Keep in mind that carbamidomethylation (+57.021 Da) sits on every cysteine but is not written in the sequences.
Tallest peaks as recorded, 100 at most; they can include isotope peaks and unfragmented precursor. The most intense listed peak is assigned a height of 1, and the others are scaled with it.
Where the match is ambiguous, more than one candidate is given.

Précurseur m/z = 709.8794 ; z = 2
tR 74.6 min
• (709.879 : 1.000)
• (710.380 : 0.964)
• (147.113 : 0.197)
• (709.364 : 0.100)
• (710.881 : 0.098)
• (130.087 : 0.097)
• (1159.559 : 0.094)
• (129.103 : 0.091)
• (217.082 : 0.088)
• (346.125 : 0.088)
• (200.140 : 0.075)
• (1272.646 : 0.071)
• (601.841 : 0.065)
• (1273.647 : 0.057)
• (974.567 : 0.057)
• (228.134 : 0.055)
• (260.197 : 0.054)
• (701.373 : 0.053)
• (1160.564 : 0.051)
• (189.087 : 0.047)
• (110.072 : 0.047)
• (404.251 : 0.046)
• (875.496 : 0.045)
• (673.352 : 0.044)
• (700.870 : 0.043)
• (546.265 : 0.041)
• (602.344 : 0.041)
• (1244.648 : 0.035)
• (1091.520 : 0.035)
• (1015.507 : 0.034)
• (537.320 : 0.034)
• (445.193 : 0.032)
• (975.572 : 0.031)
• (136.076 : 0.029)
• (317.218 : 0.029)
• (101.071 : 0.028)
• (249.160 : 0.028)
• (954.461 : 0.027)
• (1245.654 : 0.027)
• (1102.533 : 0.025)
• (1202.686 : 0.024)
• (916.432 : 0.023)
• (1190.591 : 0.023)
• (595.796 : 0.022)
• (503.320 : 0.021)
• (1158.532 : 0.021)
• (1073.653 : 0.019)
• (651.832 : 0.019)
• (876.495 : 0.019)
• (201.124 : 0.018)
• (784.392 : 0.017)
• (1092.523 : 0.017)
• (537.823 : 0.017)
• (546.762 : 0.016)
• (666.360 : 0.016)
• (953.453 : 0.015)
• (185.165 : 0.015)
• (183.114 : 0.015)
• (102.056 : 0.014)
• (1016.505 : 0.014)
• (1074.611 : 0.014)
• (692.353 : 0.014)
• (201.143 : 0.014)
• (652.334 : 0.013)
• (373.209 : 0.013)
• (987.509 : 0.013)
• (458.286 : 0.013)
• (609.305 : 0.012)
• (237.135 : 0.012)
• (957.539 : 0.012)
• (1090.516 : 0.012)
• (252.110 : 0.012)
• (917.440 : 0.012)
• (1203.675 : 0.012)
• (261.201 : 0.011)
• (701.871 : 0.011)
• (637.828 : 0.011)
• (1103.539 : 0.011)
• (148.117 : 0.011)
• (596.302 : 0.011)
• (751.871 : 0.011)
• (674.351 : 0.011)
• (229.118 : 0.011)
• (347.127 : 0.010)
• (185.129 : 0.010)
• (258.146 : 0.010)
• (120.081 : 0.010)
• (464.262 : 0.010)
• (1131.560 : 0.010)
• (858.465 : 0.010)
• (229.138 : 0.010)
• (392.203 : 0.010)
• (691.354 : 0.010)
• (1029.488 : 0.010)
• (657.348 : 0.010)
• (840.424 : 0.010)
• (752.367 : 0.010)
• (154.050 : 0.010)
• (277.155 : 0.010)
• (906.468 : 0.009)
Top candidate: SEEVVSREVSGIK
Match probability: 99%
Next best: -
PTMs: none; Theoretical neutral mass: 1417.7413 Da; Mass error: +2.1 ppm; Intensity explained: 79%; Protein: Prelamin-A/C (LMNA, P02545); Residues: 66-78; Taxon: Homo sapiens; Order taken from the database: S6-E8
Assigned peaks:
y1 147.11
y2 260.20
y3 317.22
y4 404.25
y5 503.32
y8 875.50
y9 974.57
y10 2+ 537.32
y11 1202.69
y11 2+ 601.84
y12 2+ 666.36
b2 217.08
b3 346.13
b4 445.19
b8 916.43
b9 1015.51
b10 1102.53
b11 1159.56
b12 1272.65
y1-H2O 129.10
y1-NH3 130.09
y8-NH3 858.47
y9-NH3 957.54
a2 189.09
a9 987.51
a11 1131.56
a12 1244.65
parent-H2O 2+ 700.87
parent-NH3 2+ 701.37
parent 2+ 709.88
internal EV-CO 201.12
internal EV 229.12
internal SGI 258.15
imm E 102.06
y1 13C 148.12
y2 13C 261.20
b3 13C 347.13
y10 2+ 13C 537.82
y11 2+ 13C 602.34
parent-NH3 2+ 13C 701.87
parent 2+ 13C 710.38
parent 2+ 13C2 710.88
y8 13C 876.50
b8 13C 917.44
y9 13C 975.57
b9 13C 1016.51
b10 13C 1103.54
b11 13C 1160.56
a12 13C 1245.65
b12 13C 1273.65

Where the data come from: Species of origin: Homo sapiens. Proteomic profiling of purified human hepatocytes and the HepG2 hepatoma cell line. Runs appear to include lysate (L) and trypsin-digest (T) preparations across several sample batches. Recorded for this sample: method: Q Exactive, LC-MS/MS. Fragmentation by HCD.